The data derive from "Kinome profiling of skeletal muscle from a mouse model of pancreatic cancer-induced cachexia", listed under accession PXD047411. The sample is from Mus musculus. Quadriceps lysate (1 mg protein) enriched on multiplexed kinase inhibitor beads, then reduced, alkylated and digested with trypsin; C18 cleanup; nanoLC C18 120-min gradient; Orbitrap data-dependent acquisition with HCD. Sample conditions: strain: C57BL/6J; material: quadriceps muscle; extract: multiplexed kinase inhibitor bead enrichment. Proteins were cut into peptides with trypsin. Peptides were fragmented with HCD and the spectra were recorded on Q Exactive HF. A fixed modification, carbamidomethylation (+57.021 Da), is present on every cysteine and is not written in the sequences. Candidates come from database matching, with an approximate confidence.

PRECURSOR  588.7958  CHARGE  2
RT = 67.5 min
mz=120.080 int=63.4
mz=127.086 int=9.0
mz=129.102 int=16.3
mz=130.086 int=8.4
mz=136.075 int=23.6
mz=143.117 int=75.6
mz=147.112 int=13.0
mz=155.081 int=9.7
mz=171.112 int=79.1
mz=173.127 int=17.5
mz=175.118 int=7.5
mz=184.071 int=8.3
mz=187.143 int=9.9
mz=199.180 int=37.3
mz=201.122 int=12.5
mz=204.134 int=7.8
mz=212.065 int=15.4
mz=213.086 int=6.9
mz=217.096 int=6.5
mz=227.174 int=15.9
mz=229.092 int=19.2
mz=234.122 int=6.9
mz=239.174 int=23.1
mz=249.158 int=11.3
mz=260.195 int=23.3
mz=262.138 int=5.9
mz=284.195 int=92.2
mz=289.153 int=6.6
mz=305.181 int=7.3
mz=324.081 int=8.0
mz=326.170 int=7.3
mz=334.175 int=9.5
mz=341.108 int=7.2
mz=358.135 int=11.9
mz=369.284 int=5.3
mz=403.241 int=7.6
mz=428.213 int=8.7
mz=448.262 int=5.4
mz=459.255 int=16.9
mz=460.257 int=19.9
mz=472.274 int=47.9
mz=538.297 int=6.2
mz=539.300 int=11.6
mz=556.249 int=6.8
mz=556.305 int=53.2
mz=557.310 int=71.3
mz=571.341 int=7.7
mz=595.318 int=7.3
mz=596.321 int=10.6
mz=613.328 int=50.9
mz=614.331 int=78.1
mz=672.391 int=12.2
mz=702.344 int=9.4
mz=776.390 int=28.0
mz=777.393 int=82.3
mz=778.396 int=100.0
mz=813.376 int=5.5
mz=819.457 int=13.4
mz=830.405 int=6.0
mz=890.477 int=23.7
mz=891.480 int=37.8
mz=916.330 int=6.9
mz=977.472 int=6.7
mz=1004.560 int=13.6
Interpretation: NNEFTVPDLK (99%)
Elemental formula: C52H81N13O18 | Calculated monoisotopic mass: 1175.5823 Da | Precursor mass error: -4.4 ppm | Share of listed intensity explained: 18% | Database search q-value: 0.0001 | Protein match: Titin (Ttn, A2ASS6) | Taxon: Mus musculus
Peak identities:
mz=120.080 int=63.4 Imm-F
mz=127.086 int=9.0 n/a
mz=129.102 int=16.3 y1-H2O
mz=130.086 int=8.4 y1-NH3
mz=136.075 int=23.6 n/a
mz=143.117 int=75.6 n/a
mz=147.112 int=13.0 y1
mz=155.081 int=9.7 n/a
mz=171.112 int=79.1 n/a
mz=173.127 int=17.5 n/a
mz=175.118 int=7.5 n/a
mz=184.071 int=8.3 n/a
mz=187.143 int=9.9 n/a
mz=199.180 int=37.3 n/a
mz=201.122 int=12.5 n/a
mz=204.134 int=7.8 n/a
mz=212.065 int=15.4 b2-NH3
mz=213.086 int=6.9 n/a
mz=217.096 int=6.5 n/a
mz=227.174 int=15.9 n/a
mz=229.092 int=19.2 b2
mz=234.122 int=6.9 n/a
mz=239.174 int=23.1 n/a
mz=249.158 int=11.3 n/a
mz=260.195 int=23.3 y2
mz=262.138 int=5.9 n/a
mz=284.195 int=92.2 n/a
mz=289.153 int=6.6 n/a
mz=305.181 int=7.3 n/a
mz=324.081 int=8.0 n/a
mz=326.170 int=7.3 n/a
mz=334.175 int=9.5 n/a
mz=341.108 int=7.2 b3-NH3
mz=358.135 int=11.9 b3
mz=369.284 int=5.3 n/a
mz=403.241 int=7.6 n/a
mz=428.213 int=8.7 n/a
mz=448.262 int=5.4 n/a
mz=459.255 int=16.9 n/a
mz=460.257 int=19.9 n/a
mz=472.274 int=47.9 y4
mz=538.297 int=6.2 n/a
mz=539.300 int=11.6 n/a
mz=556.249 int=6.8 n/a
mz=556.305 int=53.2 n/a
mz=557.310 int=71.3 n/a
mz=571.341 int=7.7 y5
mz=595.318 int=7.3 n/a
mz=596.321 int=10.6 n/a
mz=613.328 int=50.9 n/a
mz=614.331 int=78.1 n/a
mz=672.391 int=12.2 y6
mz=702.344 int=9.4 n/a
mz=776.390 int=28.0 n/a
mz=777.393 int=82.3 n/a
mz=778.396 int=100.0 n/a
mz=813.376 int=5.5 n/a
mz=819.457 int=13.4 y7
mz=830.405 int=6.0 n/a
mz=890.477 int=23.7 n/a
mz=891.480 int=37.8 n/a
mz=916.330 int=6.9 n/a
mz=977.472 int=6.7 n/a
mz=1004.560 int=13.6 n/a